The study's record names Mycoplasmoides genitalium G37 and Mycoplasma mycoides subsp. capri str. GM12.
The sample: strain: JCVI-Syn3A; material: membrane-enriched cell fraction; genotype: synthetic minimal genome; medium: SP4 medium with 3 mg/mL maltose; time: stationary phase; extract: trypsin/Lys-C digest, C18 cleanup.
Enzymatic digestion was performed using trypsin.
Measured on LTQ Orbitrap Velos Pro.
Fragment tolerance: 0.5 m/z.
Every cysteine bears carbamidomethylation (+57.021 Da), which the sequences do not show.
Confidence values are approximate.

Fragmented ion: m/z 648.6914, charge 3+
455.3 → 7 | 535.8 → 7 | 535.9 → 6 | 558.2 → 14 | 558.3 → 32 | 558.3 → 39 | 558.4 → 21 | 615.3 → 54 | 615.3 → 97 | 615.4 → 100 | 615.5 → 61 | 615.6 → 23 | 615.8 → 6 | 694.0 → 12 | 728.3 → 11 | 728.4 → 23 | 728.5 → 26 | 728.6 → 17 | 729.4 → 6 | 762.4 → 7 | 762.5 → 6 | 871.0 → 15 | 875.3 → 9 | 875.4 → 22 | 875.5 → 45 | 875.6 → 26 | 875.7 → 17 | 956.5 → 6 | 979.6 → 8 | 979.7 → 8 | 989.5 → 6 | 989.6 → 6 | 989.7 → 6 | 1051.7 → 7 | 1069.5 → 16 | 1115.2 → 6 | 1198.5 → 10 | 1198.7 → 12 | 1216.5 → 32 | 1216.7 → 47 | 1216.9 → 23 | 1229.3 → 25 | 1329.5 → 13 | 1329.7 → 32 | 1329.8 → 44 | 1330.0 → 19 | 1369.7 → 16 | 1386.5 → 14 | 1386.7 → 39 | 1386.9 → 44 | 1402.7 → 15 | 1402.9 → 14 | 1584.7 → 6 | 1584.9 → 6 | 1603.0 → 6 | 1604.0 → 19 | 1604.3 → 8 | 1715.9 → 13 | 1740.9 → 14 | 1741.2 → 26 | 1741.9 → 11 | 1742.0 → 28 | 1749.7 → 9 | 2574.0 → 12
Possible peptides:
  NPDKPIGSFLFLGPTGVGK (confidence 90%)
Calculated mass: 1943.0516 Da
Mass error: +0.4 ppm
Explained intensity: 35%
Backbone bonds with an ion: 8 of 18
Protein: IstB-like ATP binding family protein (TS59_0675, A0AAE2JTN0)
Residues: 445-463
Peak labels:
ion	m/z
y(7)+	615.4
b(11)+	1216.7
y(9)+	875.5
b(13)+	1386.9
b(12)+	1329.8
y(6)+	558.3
y(8)+	728.5
b(17)+	1741.2
b(10)+	1069.5
b(13)-NH3+	1369.7
b(17)++	871.0
b(13)++	694.0
b(11)-H2O+	1198.7
b(10)-H2O+	1051.7
b(4)+	455.3
b(15)+	1584.7
b(9)+	956.5